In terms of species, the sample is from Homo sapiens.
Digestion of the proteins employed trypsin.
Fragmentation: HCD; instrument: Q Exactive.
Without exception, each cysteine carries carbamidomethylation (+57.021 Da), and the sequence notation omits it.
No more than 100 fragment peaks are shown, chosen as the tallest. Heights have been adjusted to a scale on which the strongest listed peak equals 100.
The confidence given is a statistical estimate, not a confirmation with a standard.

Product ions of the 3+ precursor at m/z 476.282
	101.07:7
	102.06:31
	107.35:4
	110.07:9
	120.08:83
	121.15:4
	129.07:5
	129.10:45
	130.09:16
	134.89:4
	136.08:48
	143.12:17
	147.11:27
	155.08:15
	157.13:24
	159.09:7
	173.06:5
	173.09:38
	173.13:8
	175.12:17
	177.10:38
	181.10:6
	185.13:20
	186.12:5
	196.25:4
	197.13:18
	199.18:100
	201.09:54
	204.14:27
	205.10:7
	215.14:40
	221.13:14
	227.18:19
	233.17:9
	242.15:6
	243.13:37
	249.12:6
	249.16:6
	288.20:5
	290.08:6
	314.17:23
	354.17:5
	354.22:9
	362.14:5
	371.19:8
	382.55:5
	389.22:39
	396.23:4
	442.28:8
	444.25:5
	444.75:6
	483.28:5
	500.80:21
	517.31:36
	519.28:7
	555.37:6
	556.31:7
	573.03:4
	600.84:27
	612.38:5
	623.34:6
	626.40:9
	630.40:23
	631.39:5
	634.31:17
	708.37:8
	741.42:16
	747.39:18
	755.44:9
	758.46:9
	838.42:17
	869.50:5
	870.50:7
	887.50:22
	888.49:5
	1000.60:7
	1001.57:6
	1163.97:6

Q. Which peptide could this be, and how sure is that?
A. LLAELEQLKGQGK
Chance of being right: 0.99

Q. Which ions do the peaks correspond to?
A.
a(2) 199.18
y(1)-H2O 129.10
y(4) 389.22
y(5) 517.31
immonium E 102.06
y(1) 147.11
y(2) 204.14
y(11)++ 600.84
y(6) 630.40
int LAE 314.17
y(8) 887.50
y(9)++ 500.80
b(2) 227.18
y(1)-NH3 130.09
y(7)-NH3 741.42
y(7) 758.46
int LEQ 371.19
y(9) 1000.60
immonium Q 101.07
y(10)-H2O++ 556.31
y(8)++ 444.25
y(2)-H2O 186.12
y(8)-H2O 869.50